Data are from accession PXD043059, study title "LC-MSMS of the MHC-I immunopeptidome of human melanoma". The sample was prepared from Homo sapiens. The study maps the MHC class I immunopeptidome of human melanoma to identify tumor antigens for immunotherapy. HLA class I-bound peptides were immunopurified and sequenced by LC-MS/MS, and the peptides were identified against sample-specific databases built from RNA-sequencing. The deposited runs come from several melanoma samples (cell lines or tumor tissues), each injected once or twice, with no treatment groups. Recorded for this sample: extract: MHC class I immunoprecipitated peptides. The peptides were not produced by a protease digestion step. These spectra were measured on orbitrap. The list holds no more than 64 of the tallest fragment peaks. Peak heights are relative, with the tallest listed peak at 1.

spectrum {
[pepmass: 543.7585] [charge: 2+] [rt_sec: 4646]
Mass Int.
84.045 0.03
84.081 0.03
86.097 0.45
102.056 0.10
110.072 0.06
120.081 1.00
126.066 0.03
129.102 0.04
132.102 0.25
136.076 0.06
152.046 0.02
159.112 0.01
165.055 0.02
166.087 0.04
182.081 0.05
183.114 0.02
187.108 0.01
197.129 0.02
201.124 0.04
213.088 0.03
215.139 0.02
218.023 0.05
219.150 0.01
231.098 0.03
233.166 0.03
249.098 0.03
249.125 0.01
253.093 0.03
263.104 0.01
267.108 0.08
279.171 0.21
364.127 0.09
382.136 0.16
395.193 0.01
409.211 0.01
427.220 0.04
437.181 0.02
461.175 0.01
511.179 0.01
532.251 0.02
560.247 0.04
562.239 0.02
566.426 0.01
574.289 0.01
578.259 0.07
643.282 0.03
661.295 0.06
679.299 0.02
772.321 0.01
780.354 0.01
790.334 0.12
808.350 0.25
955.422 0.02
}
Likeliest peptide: EHDPVTEFI
Estimated confidence: near certain
Calculated mass: 1085.5029 Da
Mass error: -0.5 ppm
Share of listed intensity explained: 85%
Bond coverage: 6 of 8
Protein: Negative elongation factor C/D (NELFCD, Q8IXH7)
Organism: Homo sapiens
Precursor neutral mass: 1085.502 Da
Annotation:
ion	m/z
y1	132.10
y2	279.17
b2	267.11
b3	382.14
b5	578.26
b6	679.30
b7	808.35
b8	955.42
b2-H2O	249.10
b3-H2O	364.13
b4-H2O	461.18
b5-H2O	560.25
b6-H2O	661.30
b7-H2O	790.33
a1	102.06
a7	780.35
int. VT-H2O	183.11
int. PV	197.13
int. VT	201.12
int. DP	213.09
int. TE	231.10
int. HD	253.09
int. PVTE	427.22
int. PVTEF	574.29
immonium E-H2O	84.05
immonium L/I	86.10
immonium H	110.07
immonium F	120.08